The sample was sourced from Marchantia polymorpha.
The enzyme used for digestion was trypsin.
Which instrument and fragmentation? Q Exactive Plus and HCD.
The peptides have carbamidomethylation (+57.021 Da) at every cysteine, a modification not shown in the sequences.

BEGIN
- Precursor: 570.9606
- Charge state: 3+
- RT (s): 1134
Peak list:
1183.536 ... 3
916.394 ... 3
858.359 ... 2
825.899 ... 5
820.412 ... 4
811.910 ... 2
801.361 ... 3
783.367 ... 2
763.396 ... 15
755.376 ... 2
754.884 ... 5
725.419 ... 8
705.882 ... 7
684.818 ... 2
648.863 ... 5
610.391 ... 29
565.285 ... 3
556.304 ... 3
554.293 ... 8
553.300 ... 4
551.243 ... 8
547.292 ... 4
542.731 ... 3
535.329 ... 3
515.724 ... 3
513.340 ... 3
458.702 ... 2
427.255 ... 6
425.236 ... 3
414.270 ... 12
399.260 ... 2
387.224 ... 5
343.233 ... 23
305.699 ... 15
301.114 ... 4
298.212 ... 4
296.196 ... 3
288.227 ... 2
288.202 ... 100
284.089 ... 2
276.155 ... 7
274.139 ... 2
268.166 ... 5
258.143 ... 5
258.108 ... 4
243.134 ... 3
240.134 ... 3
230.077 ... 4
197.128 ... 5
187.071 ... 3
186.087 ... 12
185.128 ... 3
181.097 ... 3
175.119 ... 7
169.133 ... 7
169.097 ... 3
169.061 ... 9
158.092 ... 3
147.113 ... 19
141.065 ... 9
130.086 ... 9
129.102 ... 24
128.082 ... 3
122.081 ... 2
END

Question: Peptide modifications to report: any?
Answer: The answer is no.

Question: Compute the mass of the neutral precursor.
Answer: In daltons, 1709.860, from (m/z − 1.00728) × 3.

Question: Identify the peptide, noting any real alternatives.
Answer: ANDNGKEEKDPVAPVK
Assignment confidence: confident

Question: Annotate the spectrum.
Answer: 129.102 y1-H2O+; 130.086 y1-NH3+; 147.113 y1+; 158.092 a2+; 169.061 b2-NH3+; 169.097 int. AP; 169.133 int. PV-CO; 186.087 b2+; 197.128 int. PV; 230.077 int. ND; 240.134 int. KE-H2O; 258.143 int. KE; 268.166 int. PVA; 284.089 b3-NH3+; 301.114 b3+; 305.699 y6++; 343.233 y3+; 414.270 y4+; 513.340 y5+; 542.731 b10-NH3++; 547.292 y10-H2O++; 551.243 b10++; 556.304 y10++; 565.285 precursor-NH3+++; 610.391 y6+; 648.863 y12++; 684.818 b13++; 705.882 y13++; 725.419 y7+; 754.884 y14-NH3++; 763.396 y14++; 811.910 y15-NH3++; 820.412 y15++; 858.359 b8+

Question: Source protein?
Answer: Uncharacterized protein (AXG93_339s1010, A0A176WAW9), residues 161 to 176.

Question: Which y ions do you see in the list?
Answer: y1, y3, y4, y5, y6, y7, y10, y12, y13, y14 and y15.

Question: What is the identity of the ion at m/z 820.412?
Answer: The m/z 820.412 peak is y15++, meaning the last 15 residues (NDNGKEEKDPVAPVK), charge 2+.